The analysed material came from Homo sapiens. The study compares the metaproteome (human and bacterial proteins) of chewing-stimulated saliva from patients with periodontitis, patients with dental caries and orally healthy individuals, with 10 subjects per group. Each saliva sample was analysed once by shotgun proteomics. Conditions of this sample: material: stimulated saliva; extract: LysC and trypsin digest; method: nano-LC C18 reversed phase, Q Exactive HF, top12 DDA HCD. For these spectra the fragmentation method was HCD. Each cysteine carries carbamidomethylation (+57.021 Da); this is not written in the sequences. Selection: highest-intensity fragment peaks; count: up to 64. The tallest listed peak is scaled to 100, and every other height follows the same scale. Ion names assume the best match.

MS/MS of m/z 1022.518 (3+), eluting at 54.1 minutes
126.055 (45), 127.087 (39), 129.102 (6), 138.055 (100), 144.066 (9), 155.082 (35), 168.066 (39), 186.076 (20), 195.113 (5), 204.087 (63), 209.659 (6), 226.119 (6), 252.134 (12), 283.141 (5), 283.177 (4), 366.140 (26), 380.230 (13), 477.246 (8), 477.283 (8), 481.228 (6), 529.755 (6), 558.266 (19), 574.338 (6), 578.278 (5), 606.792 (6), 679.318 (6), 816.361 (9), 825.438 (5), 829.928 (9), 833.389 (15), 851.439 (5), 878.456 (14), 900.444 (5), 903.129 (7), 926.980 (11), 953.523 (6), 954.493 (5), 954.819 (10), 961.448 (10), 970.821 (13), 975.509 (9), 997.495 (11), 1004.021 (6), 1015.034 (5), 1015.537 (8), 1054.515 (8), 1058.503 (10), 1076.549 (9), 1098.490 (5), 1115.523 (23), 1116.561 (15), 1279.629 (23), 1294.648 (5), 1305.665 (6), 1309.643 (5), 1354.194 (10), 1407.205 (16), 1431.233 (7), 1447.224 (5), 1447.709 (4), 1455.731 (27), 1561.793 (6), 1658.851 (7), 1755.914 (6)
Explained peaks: a2 at 127.087, b2 at 155.082, b3 at 252.134, b5 at 477.246, b14 at 1309.643, y29-H2O++ at 1447.224, y29-NH3++ at 1447.709
Proposed sequence: GPPPQGGNKPQGPPPPGKPQGPPPQGDNKSR
Confidence: weak
Neutral mass: 3064.532 Da